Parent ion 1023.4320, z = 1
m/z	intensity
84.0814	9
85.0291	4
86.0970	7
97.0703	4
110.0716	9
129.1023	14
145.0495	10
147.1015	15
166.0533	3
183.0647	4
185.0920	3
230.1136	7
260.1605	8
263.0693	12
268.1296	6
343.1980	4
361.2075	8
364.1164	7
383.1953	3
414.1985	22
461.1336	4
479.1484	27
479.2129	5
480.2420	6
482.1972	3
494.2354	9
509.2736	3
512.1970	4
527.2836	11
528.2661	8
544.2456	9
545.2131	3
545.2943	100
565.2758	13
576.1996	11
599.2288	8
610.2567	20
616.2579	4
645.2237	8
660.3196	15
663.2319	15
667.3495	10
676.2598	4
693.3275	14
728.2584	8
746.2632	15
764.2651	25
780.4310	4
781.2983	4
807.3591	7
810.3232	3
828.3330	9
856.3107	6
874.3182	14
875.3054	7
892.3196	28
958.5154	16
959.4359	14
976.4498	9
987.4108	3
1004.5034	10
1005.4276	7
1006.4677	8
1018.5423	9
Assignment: SEM(ox)DPSTQI
Assignment confidence: very high, 99%
PTMs: oxidation on M3
Calculated monoisotopic mass: 1022.4226 Da
Explained intensity: 61%
Bonds covered: 7 of 8
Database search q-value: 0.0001
Protein match: TBC1 domain family member 31 (TBC1D31, Q96DN5)
Observed mass: 1022.425 Da
Annotation:
86.10 → imm(L/I)
185.09 → internal-PS
230.11 → internal-TQ
260.16 → y2
263.07 → internal-M(ox)D
343.20 → y3-18
361.21 → y3
364.12 → b3
414.20 → internal-PSTQ
461.13 → b4-18
479.15 → b4
512.20 → b5-64
527.28 → y5-18
528.27 → y5-17
545.29 → y5
576.20 → b5
599.23 → b6-64
645.22 → b6-18
660.32 → y6
663.23 → b6
746.26 → b7-18
764.27 → b7
807.36 → y7
828.33 → b8-64
874.32 → b8-18
875.31 → b8-17
892.32 → b8
959.44 → precursor-64
1005.43 → precursor-18

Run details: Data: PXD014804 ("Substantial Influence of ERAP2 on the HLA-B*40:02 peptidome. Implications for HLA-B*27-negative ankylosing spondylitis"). Biological source: Homo sapiens. Conditions of this sample: strain: HMy2.C1R transfected with HLA-B*40:02; material: B lymphoblastoid cells; extract: HLA class I-bound peptides (W6/32 immunoaffinity, acid elution). Enzyme field: none; sample not digested. Peptides were fragmented with HCD and the spectra were recorded on Q Exactive.